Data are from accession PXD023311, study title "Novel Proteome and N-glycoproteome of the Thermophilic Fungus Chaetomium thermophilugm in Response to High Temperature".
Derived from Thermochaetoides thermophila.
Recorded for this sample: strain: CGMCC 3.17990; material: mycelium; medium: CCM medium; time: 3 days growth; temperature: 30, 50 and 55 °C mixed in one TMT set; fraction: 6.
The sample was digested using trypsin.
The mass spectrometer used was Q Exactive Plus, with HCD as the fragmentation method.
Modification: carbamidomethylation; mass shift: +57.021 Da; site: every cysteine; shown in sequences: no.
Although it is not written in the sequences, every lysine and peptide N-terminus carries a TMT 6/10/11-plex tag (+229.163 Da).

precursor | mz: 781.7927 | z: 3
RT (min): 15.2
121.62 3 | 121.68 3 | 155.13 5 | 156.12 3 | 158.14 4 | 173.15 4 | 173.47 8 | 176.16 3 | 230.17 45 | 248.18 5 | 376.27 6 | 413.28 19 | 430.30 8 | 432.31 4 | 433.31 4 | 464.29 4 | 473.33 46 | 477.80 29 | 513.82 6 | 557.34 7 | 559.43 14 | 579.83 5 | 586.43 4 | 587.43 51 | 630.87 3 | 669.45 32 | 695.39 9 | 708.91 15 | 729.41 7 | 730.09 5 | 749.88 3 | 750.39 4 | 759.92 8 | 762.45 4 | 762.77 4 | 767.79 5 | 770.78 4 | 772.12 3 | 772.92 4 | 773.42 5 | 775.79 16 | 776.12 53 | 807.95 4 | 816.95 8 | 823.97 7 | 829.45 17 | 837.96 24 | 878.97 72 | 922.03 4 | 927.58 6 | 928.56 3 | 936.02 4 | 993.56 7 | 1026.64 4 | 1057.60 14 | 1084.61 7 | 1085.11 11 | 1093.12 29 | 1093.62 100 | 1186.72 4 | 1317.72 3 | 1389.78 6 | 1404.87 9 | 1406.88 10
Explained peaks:
y1 +K	376.27
y2 +P	473.33
y4 +PV	669.45
y5 2+ +R	413.28
y6 2+ +E	477.80
y9 +SFE	1317.72
y10 2+ +V	708.91
y11 2+ +E	773.42
y13 2+ +PN	878.97
b1 +K	587.43
b4 2+ +PNE	464.29
b5 +V	1026.64
b5 2+	513.82
b6 2+ +S	557.34
b7 2+ +F	630.87
b8 +E	1389.78
b8 2+	695.39
b9 2+ +E	759.92
b10 2+ +R	837.96
b12 2+ +PV	936.02
b10-NH3 2+	829.45
a1	559.43
p-H2O 3+	775.79
p-NH3 3+	776.12
tag ion	230.17
Ranked matches:
#1 KPNEVSFEERPVPK - 99%
Modifications: only the fixed ones | Calculated monoisotopic mass: 2342.3567 Da | Bonds covered: 11 of 13 | From protein: L-arabinitol 4-dehydrogenase (CTHT_0073860, G0SHY8) | Location: 14-27 | Taxon: Chaetomium thermophilum | Order taken from the database: P2-N3, P11-V12